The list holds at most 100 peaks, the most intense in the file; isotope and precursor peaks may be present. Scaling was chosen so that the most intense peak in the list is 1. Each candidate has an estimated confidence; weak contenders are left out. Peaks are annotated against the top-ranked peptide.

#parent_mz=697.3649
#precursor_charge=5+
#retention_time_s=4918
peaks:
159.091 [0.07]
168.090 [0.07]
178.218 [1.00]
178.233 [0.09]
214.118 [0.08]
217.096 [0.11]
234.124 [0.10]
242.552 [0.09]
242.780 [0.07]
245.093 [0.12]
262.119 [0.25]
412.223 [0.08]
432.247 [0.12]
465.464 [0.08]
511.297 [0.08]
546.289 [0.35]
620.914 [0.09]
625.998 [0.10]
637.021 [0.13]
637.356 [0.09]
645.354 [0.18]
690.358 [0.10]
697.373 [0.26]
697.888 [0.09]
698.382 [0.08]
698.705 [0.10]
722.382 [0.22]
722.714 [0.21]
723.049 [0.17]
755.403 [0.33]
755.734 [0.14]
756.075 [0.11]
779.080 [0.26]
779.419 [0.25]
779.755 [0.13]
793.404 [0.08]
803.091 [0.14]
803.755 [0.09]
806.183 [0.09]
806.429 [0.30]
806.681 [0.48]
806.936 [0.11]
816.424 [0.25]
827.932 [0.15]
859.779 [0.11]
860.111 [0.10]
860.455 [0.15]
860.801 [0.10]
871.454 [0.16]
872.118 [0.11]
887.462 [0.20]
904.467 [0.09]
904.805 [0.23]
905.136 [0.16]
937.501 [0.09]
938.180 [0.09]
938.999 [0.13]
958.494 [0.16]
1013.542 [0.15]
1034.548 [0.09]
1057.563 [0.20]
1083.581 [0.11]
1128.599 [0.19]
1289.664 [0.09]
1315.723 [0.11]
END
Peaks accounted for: 546.289 (y5); 816.424 (y8); 262.119 (b2); 904.805 (y24+++ iso1); 1057.563 (y11); 887.462 (y9); 1128.599 (y12); 645.354 (y6); 871.454 (b8); 958.494 (y10); 905.136 (y24+++ iso2); 938.999 (y18++); 245.093 (b2-NH3); 432.247 (y4); 234.124 (a2); 937.501 (y25+++); 904.467 (y24+++); 1289.664 (b22-H2O++); 412.223 (int NPSL); 159.091 (imm W)
Match: FNPSLNVVDK(+114.04)IHQNTPLHWAVAAGNVNAVDK
Reliability: high
PTMs: a diglycine remnant of ubiquitin on K10
Monoisotopic mass: 3481.7855 Da
Precursor mass error: +0.8 ppm
Bonds covered: 13 of 30
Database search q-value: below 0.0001
Source protein: Palmitoyltransferase ZDHHC13 (ZDHHC13, Q8IUH4)
Residues: 205-235
Organism: Homo sapiens
Order taken from the database: F1-N2, P3-N6, D9-Q13, N14-W19, G24-N25, A28-K31

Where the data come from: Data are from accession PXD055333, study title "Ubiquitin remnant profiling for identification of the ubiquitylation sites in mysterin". The origin of the sample is Homo sapiens. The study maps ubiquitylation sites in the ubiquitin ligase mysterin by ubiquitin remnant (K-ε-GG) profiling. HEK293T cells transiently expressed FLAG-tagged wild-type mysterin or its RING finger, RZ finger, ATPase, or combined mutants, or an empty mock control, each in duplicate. Experimental condition: strain: HEK293T; material: cells; extract: K-ε-GG ubiquitin remnant peptide enrichment. Proteolysis was carried out with trypsin. The instrument was Orbitrap Fusion Lumos, and the fragmentation method was HCD.